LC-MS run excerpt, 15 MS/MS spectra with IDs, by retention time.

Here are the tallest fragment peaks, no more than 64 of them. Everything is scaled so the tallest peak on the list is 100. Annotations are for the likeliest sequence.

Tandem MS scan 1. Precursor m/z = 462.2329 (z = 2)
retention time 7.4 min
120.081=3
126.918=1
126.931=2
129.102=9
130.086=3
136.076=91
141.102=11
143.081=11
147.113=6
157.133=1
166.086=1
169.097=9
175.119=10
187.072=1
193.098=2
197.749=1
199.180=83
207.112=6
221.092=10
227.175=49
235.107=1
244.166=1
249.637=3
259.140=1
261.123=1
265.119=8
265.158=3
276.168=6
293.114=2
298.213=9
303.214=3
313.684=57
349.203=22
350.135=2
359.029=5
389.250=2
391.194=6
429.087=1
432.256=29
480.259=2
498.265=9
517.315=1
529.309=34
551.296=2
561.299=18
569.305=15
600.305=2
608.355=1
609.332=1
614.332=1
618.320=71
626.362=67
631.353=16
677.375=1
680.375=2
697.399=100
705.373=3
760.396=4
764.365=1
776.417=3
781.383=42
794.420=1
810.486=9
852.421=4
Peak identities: 136.076 imm. Y, 143.081 b2, 175.119 y1, 259.140 y2-NH3, 276.168 y2, 350.135 int YGE, 391.194 y7++, 432.256 y4, 561.299 y5, 600.305 y6-H2O, 618.320 y6, 764.365 y7-NH3, 781.383 y7, 852.421 y8
Candidate: AAYGEGVTR
Certainty: high, 99%
Other candidates: n/a
Intensity explained: 33%
Bonds covered: 7 of 8
Measured neutral mass: 922.451 Da

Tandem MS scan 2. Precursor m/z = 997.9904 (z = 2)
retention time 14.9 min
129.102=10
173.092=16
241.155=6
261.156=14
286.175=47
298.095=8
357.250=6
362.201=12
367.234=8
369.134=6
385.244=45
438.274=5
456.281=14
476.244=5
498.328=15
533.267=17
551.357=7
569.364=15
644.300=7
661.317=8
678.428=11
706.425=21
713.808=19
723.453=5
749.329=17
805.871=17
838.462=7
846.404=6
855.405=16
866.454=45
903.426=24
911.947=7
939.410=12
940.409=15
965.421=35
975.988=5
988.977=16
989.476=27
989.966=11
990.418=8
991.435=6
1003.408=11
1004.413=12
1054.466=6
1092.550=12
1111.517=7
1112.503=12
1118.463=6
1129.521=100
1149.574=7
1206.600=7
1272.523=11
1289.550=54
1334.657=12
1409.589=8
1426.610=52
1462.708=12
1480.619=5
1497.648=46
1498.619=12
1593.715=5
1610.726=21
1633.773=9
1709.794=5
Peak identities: 129.102 y1-H2O, 173.092 b2, 261.156 y2, 286.175 b3, 298.095 int HC(cam), 357.250 a4, 362.201 y3, 367.234 b4-H2O, 369.134 int AHC(cam), 385.244 b4, 476.244 y4, 498.328 b5, 533.267 y5, 551.357 b6-H2O, 569.364 b6, 644.300 y6-NH3, 678.428 a7, 706.425 b7, 713.808 y13++, 749.329 y14++, 805.871 y15++, 838.462 a8, 846.404 y8, 855.405 y16++, 866.454 b8, 903.426 y9, 911.947 y17++, 988.977 precursor-H2O++, 989.476 precursor-NH3++, 1092.550 b10, 1111.517 y11-H2O, 1112.503 y11-NH3, 1129.521 y11, 1149.574 b11, 1206.600 b12, 1272.523 y12-NH3, 1289.550 y12, 1334.657 b13, 1409.589 y13-NH3, 1426.610 y13, 1462.708 b14, 1480.619 y14-NH3, 1497.648 y14, 1593.715 y15-NH3, 1610.726 y15, 1633.773 b16, 1709.794 y16
Candidate: TAIVIAHC(cam)PEGGQQGNTNK
Certainty: high, 99%
Other candidates: n/a
Intensity explained: 83%
Bonds covered: 15 of 18
Measured neutral mass: 1993.966 Da

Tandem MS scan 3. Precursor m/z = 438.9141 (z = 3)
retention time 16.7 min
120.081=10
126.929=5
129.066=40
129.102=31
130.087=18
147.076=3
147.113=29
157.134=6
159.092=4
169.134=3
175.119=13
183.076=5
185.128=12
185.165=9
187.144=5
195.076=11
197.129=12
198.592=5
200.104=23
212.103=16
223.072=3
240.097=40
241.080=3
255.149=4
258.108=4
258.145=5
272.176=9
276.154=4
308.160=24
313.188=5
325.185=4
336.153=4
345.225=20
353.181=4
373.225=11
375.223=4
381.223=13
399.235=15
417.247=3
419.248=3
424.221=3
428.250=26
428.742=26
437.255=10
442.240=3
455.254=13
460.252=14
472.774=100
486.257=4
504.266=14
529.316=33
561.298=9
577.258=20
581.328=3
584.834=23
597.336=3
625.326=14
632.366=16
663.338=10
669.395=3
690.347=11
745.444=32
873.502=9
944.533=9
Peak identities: 129.102 y1-H2O, 130.087 y1-NH3, 147.113 y1, 157.134 int IA-CO, 185.128 int IA, 200.104 int AQ, 240.097 b2-H2O, 241.080 b2-NH3, 258.108 b2, 258.145 y2-H2O, 276.154 y2, 313.188 int QIA, 353.181 b3-H2O, 373.225 y6++, 375.223 y3, 424.221 b4-H2O, 428.250 y7-H2O++, 428.742 y7-NH3++, 437.255 y7++, 472.774 y8++, 486.257 y4-H2O, 504.266 y4, 529.316 y9++, 584.834 y10-NH3++, 632.366 y5, 745.444 y6, 873.502 y7, 944.533 y8
Candidate: EQIAQLKEVEK
Certainty: high, 99%
Other candidates: n/a
Intensity explained: 59%
Bonds covered: 9 of 10
Measured neutral mass: 1313.720 Da

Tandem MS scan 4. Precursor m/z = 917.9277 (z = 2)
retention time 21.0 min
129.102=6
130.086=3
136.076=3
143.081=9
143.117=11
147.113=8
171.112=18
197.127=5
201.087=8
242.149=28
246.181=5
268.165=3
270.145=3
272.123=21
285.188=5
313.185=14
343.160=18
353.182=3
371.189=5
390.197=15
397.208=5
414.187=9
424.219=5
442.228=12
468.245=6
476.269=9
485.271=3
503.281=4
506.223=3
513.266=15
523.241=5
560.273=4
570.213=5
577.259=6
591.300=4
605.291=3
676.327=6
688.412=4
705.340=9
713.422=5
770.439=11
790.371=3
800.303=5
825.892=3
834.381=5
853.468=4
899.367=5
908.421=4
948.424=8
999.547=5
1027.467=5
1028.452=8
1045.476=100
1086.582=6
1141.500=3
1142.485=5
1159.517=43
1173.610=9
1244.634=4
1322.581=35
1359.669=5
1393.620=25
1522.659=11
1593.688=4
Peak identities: 129.102 y1-H2O, 130.086 y1-NH3, 136.076 imm. Y, 143.081 int AA, 143.117 a2, 147.113 y1, 171.112 b2, 201.087 int AE, 242.149 b3, 246.181 y2, 272.123 int AAE, 285.188 a4, 313.185 b4, 343.160 int AAEA, 371.189 int VAAE, 424.219 b5-H2O, 442.228 b5, 476.269 y4, 485.271 a6, 513.266 b6, 523.241 y9++, 570.213 int PNEND, 591.300 y5, 676.327 b7, 705.340 y6, 790.371 b8, 834.381 y7, 948.424 y8, 1027.467 y9-H2O, 1028.452 y9-NH3, 1045.476 y9, 1141.500 y10-H2O, 1142.485 y10-NH3, 1159.517 y10, 1322.581 y11, 1393.620 y12, 1522.659 y13, 1593.688 y14
Candidate: AVAAEAYNPNENDTEVK
Certainty: high, 99%
Other candidates: n/a
Intensity explained: 78%
Bonds covered: 14 of 16
Measured neutral mass: 1833.841 Da

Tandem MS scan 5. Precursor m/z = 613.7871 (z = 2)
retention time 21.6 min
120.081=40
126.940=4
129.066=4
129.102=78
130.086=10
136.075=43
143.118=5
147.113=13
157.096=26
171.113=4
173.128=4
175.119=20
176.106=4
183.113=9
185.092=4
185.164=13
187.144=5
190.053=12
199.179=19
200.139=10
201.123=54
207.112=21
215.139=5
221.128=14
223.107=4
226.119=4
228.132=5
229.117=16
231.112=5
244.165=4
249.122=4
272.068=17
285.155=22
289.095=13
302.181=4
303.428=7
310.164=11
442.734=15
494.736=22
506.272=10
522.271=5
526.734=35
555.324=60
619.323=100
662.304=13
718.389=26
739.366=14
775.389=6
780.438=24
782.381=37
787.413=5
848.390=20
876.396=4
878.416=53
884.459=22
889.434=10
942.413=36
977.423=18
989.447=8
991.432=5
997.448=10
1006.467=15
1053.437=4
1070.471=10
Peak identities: 129.102 a2, 136.075 imm. Y, 157.096 b2, 175.119 y1, 285.155 b3, 310.164 y5++, 522.271 y4, 526.734 y8-H2O++, 555.324 y5-CH4SO, 619.323 y5, 718.389 y6-CH4SO, 782.381 y6, 878.416 y7-CH4SO, 942.413 y7, 1053.437 y8-NH3, 1070.471 y8
Candidate: GVQC(cam)YPSLM(ox)R
Certainty: high, 99%
Other candidates: n/a
Intensity explained: 50%
Bonds covered: 6 of 9
Measured neutral mass: 1225.560 Da

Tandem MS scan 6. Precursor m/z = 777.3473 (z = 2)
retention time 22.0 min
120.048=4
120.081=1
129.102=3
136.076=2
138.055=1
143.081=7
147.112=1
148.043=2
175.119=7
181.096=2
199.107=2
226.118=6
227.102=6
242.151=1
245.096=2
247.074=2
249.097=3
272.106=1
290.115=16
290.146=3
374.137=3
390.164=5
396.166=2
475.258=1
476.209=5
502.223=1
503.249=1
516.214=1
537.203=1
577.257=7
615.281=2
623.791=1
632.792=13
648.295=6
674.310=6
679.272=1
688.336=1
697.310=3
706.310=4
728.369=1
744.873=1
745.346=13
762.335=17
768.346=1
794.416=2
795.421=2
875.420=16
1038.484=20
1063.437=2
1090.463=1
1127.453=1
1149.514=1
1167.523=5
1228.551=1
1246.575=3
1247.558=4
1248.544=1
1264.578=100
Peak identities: 136.076 imm. Y, 143.081 b2, 175.119 y1, 199.107 int PE-CO, 226.118 b3-CH4SO, 227.102 int PE, 245.096 int M(ox)P, 272.106 b3-H2O, 290.115 b3, 290.146 y2, 374.137 int M(ox)PE, 390.164 int PEY, 476.209 y4, 503.249 int PEYL, 516.214 b5, 537.203 int M(ox)PEY, 577.257 y5, 623.791 y11-H2O++, 632.792 y11++, 648.295 y6, 674.310 y12-CH4SO++, 679.272 b6, 697.310 y12-H2O++, 706.310 y12++, 745.346 precursor-CH4SO++, 762.335 y7, 768.346 precursor-H2O++, 875.420 y8, 1038.484 y9, 1149.514 y10-H2O, 1167.523 y10, 1246.575 y11-H2O, 1247.558 y11-NH3, 1264.578 y11
Candidate: AAM(ox)PEYLNATGEDR
Certainty: high, 99%
Other candidates: n/a
Intensity explained: 88%
Bonds covered: 11 of 13
Measured neutral mass: 1552.680 Da

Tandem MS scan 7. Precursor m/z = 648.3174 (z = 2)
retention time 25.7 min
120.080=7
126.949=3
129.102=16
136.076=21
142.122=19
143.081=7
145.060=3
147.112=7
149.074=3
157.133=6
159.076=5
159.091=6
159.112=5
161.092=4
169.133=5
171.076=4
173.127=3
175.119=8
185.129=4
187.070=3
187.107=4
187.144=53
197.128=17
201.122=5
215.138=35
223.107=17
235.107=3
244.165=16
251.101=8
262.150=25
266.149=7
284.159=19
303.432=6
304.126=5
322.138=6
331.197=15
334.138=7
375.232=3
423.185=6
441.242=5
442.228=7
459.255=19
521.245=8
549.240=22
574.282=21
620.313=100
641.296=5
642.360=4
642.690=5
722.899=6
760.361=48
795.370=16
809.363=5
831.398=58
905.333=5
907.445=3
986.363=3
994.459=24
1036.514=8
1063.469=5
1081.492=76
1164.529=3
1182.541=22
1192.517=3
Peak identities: 129.102 y1-H2O, 136.076 imm. Y, 147.112 y1, 159.091 imm. W, 187.144 a2, 197.128 b2-H2O, 215.138 b2, 223.107 int SY-CO, 235.107 int YA, 244.165 y2, 251.101 int SY, 284.159 b3-H2O, 304.126 int SYA-H2O, 322.138 int SYA, 331.197 y3, 423.185 int TSYA, 441.242 y4-H2O, 442.228 y4-NH3, 459.255 y4, 574.282 y5, 760.361 y6, 831.398 y7, 994.459 y8, 1081.492 y9, 1164.529 y10-H2O, 1182.541 y10
Candidate: ITSYAWDQSPK
Certainty: high, 99%
Other candidates: n/a
Intensity explained: 61%
Bonds covered: 10 of 10
Measured neutral mass: 1294.620 Da

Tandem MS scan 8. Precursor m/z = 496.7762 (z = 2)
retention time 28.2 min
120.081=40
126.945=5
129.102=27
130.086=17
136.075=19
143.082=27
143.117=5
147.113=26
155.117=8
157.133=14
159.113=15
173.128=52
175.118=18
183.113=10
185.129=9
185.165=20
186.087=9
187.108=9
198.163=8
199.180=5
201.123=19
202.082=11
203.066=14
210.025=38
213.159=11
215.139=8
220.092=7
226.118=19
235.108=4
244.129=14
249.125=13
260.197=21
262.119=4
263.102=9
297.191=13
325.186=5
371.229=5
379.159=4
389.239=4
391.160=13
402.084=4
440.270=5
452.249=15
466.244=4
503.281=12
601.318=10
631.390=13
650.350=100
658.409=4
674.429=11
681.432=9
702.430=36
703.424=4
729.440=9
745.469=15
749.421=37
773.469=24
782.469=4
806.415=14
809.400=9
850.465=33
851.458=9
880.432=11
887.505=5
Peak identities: 120.081 imm. F, 129.102 y1-H2O, 130.086 y1-NH3, 143.082 b2, 147.113 y1, 226.118 b3-H2O, 244.129 b3, 260.197 y2, 325.186 b4-H2O, 371.229 y3-H2O, 389.239 y3, 391.160 int FNE, 452.249 y8-H2O++, 503.281 y4, 650.350 y5, 749.421 y6, 850.465 y7
Candidate: AATVFNELK
Certainty: high, 99%
Other candidates: n/a
Intensity explained: 43%
Bonds covered: 7 of 8
Measured neutral mass: 991.538 Da

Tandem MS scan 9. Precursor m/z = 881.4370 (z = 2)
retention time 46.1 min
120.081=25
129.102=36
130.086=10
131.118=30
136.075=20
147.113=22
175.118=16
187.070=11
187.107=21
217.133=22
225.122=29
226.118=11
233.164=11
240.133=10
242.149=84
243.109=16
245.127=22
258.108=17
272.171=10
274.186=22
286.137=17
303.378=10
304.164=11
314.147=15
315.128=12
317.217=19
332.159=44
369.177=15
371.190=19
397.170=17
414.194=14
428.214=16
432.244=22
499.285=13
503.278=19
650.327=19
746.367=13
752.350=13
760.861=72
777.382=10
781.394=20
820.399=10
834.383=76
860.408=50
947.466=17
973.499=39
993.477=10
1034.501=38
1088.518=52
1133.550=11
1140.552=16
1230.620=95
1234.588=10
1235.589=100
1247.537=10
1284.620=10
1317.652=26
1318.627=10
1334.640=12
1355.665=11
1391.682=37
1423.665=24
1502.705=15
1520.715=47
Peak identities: 120.081 imm. F, 129.102 y1-H2O, 130.086 y1-NH3, 147.113 y1, 314.147 int PFS-H2O, 332.159 int PFS, 371.190 int SPVS, 650.327 y13-H2O++, 781.394 y15++, 834.383 y8, 947.466 y9, 1034.501 y10, 1230.620 y12, 1317.652 y13
Candidate: EAPFSPVSLPTDSESAK
Certainty: fairly high, 90%
Other candidates: n/a
Intensity explained: 29%
Bonds covered: 7 of 16
Measured neutral mass: 1760.859 Da

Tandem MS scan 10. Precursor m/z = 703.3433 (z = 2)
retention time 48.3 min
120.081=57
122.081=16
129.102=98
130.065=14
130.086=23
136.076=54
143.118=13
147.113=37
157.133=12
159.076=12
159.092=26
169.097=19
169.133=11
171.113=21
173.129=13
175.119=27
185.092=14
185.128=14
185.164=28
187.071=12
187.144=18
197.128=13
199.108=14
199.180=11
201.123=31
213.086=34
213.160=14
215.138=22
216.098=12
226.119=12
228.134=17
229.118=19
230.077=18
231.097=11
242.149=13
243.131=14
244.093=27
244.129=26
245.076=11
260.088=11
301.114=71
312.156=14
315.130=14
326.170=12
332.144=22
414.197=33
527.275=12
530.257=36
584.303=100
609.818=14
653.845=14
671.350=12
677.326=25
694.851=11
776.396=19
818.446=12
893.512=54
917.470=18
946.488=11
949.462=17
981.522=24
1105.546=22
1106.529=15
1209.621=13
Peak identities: 120.081 imm. F, 129.102 y1-H2O, 130.086 y1-NH3, 147.113 y1, 159.092 imm. W, 244.129 y2-NH3, 530.257 y5, 677.326 y6, 776.396 y7
Candidate: WDGTGIVFPDGNK
Certainty: fairly high, 90%
Other candidates: n/a
Intensity explained: 24%
Bonds covered: 4 of 12
Measured neutral mass: 1404.672 Da

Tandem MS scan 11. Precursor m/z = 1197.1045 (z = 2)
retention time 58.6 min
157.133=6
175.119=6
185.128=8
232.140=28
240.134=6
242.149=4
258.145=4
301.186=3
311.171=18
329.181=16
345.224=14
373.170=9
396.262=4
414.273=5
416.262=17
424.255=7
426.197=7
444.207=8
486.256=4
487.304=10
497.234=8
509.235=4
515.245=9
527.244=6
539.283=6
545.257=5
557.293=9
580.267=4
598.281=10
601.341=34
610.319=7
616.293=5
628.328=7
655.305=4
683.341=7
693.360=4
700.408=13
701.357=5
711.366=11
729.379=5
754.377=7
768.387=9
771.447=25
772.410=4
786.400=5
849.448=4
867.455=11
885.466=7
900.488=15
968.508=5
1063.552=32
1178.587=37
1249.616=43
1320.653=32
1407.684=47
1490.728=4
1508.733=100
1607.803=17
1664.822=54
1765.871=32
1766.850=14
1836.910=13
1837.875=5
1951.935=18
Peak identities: 157.133 a2, 175.119 y1, 185.128 b2, 232.140 y2, 240.134 int IGS-H2O, 242.149 b3, 258.145 int IGS, 301.186 a4, 311.171 b4-H2O, 329.181 b4, 345.224 y3, 373.170 int GSID, 416.262 y4, 424.255 b5-H2O, 539.283 b6-H2O, 557.293 b6, 601.341 y6, 610.319 b7-H2O, 628.328 b7, 700.408 y7, 711.366 b8-H2O, 729.379 b8, 768.387 b9-H2O, 771.447 y8, 786.400 b9, 867.455 b10-H2O, 885.466 b10, 900.488 y9, 968.508 b11-H2O, 1063.552 y10, 1178.587 y11, 1249.616 y12, 1320.653 y13, 1407.684 y14, 1490.728 y15-H2O, 1508.733 y15, 1607.803 y16, 1664.822 y17, 1765.871 y18, 1836.910 y19, 1951.935 y20
Candidate: AIGSIDATGVTSAADYEAVNAAIGR
Certainty: high, 99%
Other candidates: n/a
Intensity explained: 84%
Bonds covered: 22 of 24
Measured neutral mass: 2392.194 Da

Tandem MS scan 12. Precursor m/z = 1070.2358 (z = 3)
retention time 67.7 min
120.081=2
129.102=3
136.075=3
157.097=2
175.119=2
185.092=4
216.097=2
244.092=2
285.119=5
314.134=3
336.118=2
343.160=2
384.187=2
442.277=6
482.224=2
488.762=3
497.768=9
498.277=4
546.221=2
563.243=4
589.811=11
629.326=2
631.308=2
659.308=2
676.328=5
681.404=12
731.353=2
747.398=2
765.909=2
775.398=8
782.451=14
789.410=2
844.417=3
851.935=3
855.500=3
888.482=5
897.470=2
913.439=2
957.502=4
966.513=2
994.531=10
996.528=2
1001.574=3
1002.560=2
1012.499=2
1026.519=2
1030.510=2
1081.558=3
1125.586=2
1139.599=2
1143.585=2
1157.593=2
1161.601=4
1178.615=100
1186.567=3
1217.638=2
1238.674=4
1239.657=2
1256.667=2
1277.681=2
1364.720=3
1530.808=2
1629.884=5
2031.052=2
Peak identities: 136.075 imm. Y, 157.097 int PS-CO, 175.119 y1, 185.092 int PS, 216.097 int SQ, 244.092 int DQ, 314.134 int PDT, 336.118 b3, 343.160 int DQV, 442.277 y4, 482.224 int PDTPA, 488.762 y10-H2O++, 497.768 y10++, 546.221 b5-NH3, 563.243 b5, 589.811 y12++, 659.308 b6-NH3, 676.328 b6, 681.404 y7, 747.398 a7, 765.909 b14++, 775.398 b7, 782.451 y8, 888.482 b8, 897.470 y9, 957.502 b18-H2O++, 966.513 b18++, 994.531 y10, 996.528 y20++, 1001.574 b9, 1081.558 y11, 1178.615 y12, 1217.638 b11, 1277.681 y13, 1364.720 y14, 1530.808 b14, 1629.884 b15
Candidate: GYDQVLVLLTDGKQVSQSVPSPDTPAAPVAR
Certainty: high, 99%
Other candidates: n/a
Intensity explained: 79%
Bonds covered: 19 of 30
Measured neutral mass: 3207.686 Da

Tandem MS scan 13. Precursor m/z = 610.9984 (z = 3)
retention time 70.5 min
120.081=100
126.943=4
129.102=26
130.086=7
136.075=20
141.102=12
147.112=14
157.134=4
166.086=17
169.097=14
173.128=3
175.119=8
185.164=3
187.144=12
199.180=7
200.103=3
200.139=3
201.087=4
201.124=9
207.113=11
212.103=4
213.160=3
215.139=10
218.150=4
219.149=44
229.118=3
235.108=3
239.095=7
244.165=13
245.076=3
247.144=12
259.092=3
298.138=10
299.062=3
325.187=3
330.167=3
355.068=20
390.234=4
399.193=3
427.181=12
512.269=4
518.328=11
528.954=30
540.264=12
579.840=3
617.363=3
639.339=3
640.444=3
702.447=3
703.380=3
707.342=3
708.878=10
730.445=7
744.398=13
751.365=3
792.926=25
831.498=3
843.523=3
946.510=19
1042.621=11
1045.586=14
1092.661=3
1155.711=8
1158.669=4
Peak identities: 120.081 imm. F, 129.102 y1-H2O, 130.086 y1-NH3, 141.102 int PA-CO, 147.112 y1, 169.097 int PA, 185.164 int LV-CO, 200.139 y2-H2O, 201.087 int AE, 201.124 y2-NH3, 213.160 int LV, 218.150 y2, 219.149 a2, 245.076 int DE, 247.144 b2, 259.092 int EE, 298.138 int PAE, 390.234 y4, 427.181 int PAEE, 518.328 y5, 528.954 y15+++, 540.264 int PAEEL, 579.840 y11++, 702.447 y7, 708.878 y13++, 744.398 y14++, 792.926 y15++, 831.498 y8, 946.510 y9, 1045.586 y10, 1158.669 y11
Candidate: VFPAEELVDEAIKTAAK
Certainty: high, 99%
Other candidates: n/a
Intensity explained: 67%
Bonds covered: 12 of 16
Measured neutral mass: 1829.973 Da

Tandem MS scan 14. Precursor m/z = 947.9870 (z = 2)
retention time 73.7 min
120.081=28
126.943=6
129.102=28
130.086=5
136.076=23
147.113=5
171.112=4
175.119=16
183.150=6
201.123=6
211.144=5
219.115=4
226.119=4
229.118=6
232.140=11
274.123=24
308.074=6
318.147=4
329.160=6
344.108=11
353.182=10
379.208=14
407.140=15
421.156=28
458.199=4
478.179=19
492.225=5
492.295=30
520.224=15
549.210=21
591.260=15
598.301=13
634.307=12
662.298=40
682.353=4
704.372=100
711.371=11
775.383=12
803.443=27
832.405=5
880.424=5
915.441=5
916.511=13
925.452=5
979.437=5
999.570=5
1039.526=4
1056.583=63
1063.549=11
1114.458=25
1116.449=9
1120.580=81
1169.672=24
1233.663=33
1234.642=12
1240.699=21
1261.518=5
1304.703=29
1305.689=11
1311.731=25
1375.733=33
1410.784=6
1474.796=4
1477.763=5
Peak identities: 120.081 imm. F, 171.112 int VA, 175.119 y1, 201.123 int DL-CO, 229.118 int DL, 232.140 y2, 274.123 b2, 308.074 int C(cam)M(ox), 318.147 int M(ox)VA, 379.208 y3, 407.140 int C(cam)M(ox)V, 421.156 b3, 478.179 int C(cam)M(ox)VA, 492.295 y4, 520.224 b4, 591.260 b5, 598.301 b6-CH4SO, 634.307 a6, 662.298 b6, 704.372 y6, 775.383 b7, 803.443 y7, 832.405 b8, 915.441 b9-CH4SO, 916.511 y8, 979.437 b9, 1056.583 y10-CH4SO, 1063.549 y9, 1120.580 y10, 1169.672 y11-CH4SO, 1233.663 y11, 1240.699 y12-CH4SO, 1304.703 y12, 1311.731 y13-CH4SO, 1375.733 y13, 1474.796 y14
Candidate: IC(cam)M(ox)VAAIGM(ox)IVPDLFGR
Certainty: high, 99%
Other candidates: n/a
Intensity explained: 76%
Bonds covered: 14 of 16
Measured neutral mass: 1893.959 Da

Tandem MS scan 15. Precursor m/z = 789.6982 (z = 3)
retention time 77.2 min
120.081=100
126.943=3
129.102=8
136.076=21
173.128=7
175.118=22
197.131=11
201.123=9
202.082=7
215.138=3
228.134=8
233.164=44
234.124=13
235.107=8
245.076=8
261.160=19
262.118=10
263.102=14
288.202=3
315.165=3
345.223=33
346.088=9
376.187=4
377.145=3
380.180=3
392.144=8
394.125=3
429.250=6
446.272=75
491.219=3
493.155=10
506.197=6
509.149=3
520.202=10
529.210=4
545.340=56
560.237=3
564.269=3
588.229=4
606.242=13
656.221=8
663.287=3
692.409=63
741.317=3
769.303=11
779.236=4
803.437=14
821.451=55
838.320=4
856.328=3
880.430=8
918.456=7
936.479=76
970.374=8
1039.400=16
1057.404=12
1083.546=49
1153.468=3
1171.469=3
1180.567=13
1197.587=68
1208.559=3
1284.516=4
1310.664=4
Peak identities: 120.081 imm. F, 136.076 imm. Y, 173.128 int SL-CO, 175.118 y1, 201.123 int SL, 202.082 int SN, 228.134 int LN, 233.164 a2, 234.124 int NF-CO, 235.107 int FD-CO, 245.076 int DE, 261.160 b2, 262.118 int NF, 263.102 int FD, 288.202 y2, 315.165 int NSL, 345.223 y3, 346.088 int DDD, 376.187 b3, 377.145 int NFD, 392.144 int FDE, 394.125 int DDY, 429.250 y4-NH3, 446.272 y4, 491.219 b4, 493.155 int FDDD, 509.149 int DDDY, 545.340 y5, 588.229 b5-H2O, 606.242 b5, 692.409 y6, 769.303 b6, 803.437 y7-H2O, 821.451 y7, 838.320 b7-H2O, 856.328 b7, 918.456 y8-H2O, 936.479 y8, 970.374 b8, 1039.400 b9-H2O, 1057.404 b9, 1083.546 y9, 1153.468 b10-NH3, 1180.567 y10-NH3, 1197.587 y10, 1310.664 y11
Candidate: IFDDDYSNSLNFDEFVTGLR
Certainty: high, 99%
Other candidates: n/a
Intensity explained: 91%
Bonds covered: 18 of 19
Measured neutral mass: 2366.073 Da

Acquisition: Cleaved with trypsin. Ion dissociation was performed by HCD.